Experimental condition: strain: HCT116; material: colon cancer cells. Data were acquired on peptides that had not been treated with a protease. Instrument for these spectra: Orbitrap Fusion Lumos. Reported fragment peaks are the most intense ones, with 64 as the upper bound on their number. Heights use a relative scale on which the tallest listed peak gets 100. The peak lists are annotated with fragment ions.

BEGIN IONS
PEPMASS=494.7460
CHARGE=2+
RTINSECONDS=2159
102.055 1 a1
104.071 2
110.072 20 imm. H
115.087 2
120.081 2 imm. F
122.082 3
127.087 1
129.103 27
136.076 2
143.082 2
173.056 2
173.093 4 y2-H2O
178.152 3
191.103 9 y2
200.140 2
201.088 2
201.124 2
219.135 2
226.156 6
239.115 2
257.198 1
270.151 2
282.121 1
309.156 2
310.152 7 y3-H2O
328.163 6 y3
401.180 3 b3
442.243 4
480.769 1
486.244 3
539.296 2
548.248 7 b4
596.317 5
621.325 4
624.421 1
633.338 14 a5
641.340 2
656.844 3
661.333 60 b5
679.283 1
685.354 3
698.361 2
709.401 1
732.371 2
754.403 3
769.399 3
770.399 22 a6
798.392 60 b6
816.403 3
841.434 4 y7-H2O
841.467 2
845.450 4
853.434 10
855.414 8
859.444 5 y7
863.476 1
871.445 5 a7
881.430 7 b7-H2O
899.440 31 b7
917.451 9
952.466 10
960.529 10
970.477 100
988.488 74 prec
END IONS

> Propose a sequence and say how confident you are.
ERDFIHTA
ID confidence: confident

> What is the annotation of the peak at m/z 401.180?
It is b3 at m/z 401.180: the first 3 residues (ERD), charge 1+.